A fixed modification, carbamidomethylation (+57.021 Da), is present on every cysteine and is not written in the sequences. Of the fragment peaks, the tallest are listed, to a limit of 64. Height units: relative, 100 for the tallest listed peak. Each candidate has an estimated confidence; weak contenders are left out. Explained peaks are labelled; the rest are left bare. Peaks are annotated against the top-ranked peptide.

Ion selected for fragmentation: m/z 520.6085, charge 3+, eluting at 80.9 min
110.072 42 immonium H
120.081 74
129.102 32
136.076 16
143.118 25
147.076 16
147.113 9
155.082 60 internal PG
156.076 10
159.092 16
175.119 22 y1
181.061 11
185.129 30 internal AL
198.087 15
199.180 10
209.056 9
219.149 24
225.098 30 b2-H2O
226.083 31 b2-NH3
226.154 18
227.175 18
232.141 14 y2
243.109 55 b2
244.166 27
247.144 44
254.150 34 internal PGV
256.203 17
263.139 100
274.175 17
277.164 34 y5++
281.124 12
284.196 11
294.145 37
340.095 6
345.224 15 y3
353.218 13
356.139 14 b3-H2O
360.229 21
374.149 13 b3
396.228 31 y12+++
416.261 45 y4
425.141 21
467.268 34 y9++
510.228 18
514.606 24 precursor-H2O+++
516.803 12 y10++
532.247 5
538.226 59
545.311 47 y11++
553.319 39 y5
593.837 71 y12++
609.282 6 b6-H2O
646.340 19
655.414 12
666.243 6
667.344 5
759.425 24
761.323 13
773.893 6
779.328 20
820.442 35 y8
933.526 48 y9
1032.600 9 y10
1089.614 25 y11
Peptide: QNMPGVIN[Ammonia-loss]GIHALGR
Est. probability: 0.70
Precursor neutral mass: 1558.804 Da

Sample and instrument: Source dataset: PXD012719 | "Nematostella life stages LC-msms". Sample origin: Nematostella vectensis. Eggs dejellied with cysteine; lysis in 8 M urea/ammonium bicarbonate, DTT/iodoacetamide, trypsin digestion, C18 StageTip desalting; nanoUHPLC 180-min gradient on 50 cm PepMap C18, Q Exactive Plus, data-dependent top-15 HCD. Digestion protease: trypsin. The method of fragmentation was HCD.